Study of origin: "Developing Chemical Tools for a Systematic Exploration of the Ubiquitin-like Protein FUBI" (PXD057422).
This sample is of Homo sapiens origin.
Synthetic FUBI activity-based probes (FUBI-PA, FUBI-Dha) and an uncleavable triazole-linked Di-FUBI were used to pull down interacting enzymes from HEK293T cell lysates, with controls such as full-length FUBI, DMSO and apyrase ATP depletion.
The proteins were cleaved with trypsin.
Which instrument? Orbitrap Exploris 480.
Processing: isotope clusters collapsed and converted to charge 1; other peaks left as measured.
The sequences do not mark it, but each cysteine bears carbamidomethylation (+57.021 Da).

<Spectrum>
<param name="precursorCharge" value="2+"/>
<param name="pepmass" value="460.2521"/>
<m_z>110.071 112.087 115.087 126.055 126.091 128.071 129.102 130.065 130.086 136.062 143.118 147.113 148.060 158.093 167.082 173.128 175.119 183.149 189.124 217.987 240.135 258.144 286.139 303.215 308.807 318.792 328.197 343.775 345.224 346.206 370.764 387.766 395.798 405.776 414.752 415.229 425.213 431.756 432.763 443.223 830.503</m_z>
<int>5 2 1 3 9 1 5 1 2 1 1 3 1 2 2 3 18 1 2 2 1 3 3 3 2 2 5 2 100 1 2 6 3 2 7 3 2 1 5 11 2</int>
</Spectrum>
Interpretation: KEM(+15.99)VLQR
Probability: 0.55
Close rivals: KESETLGR, 0.10; something unlisted, 0.35
More than one sequence is compatible with the scan.
What each peak is, assuming the first:
112.087 immonium R-NH3
158.093 y1-NH3+
175.119 y1+
240.135 b2-H2O+
258.144 b2+